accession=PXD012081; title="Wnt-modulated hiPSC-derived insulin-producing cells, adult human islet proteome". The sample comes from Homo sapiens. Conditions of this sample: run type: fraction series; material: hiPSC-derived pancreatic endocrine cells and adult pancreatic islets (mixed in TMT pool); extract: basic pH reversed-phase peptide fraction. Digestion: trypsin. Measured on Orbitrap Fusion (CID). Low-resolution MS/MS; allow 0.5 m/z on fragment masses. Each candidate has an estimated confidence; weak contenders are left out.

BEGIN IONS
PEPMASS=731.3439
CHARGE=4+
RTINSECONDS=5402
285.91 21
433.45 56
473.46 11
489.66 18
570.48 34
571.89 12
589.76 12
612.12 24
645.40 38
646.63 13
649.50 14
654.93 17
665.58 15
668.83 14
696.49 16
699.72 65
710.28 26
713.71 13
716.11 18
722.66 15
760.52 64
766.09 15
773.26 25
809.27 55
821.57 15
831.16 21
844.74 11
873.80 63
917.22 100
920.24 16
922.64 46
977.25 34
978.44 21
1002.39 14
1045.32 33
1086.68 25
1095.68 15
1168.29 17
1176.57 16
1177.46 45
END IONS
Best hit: [TMT6plex]-NWDAGFGLSGASSNPC[Carbamidomethyl]SETYHGK[TMT6plex] + a sodium ion in place of a proton (+21.982 Da) (site open) (90%)
From protein: Carboxypeptidase A1 (CPA1, P15085); Position in protein: 256-278; Organism: Homo sapiens; Neutral mass: 2921.346 Da
Assigned peaks:
y2	433.45
y3	570.48
y3++	285.91
y11++	766.09
y12++	809.27
y13++	844.74
y14++	873.80
y15++	917.22
y16+++	649.50
y17++	1002.39
b3	645.40
b4	716.11
b5	773.26
b6	920.24
b7	977.25
b9	1177.46
b18++	1045.32
b7 isotope	978.44